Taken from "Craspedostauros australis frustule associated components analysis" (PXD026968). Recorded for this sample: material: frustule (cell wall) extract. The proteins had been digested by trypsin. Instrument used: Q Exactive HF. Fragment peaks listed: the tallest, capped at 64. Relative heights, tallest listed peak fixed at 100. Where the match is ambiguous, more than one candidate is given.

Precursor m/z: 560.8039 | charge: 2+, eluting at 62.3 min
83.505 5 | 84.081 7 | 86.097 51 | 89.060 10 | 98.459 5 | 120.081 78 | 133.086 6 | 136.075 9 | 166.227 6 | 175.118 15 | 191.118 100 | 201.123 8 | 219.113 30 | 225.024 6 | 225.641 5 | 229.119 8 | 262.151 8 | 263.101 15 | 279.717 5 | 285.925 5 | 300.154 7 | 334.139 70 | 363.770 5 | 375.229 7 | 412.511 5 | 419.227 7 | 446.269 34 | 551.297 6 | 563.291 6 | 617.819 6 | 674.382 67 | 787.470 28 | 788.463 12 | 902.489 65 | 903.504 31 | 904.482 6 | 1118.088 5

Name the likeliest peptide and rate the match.
AFDLLDALSR
Probability: 0.99
Close rivals: none

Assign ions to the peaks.
175.12 is y1; 262.15 is y2; 375.23 is y3; 446.27 is y4; 674.38 is y6; 787.47 is y7; 902.49 is y8; 219.11 is b2; 334.14 is b3; 191.12 is a2; 201.12 is int(LS); 229.12 is int(DL); 263.10 is int(FD); 300.15 is int(LDA); 86.10 is imm L/I; 120.08 is imm F

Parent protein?
Uncharacterized protein (CAUS1442_LOCUS2335, A0A7R9ZL60), residues 933 to 942; number of other genes with the same peptide: 3.

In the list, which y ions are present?
y1, y2, y3, y4, y6, y7 and y8.

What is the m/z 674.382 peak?
At m/z 674.382: y6, corresponding to the last 6 residues (LDALSR), charge 1+.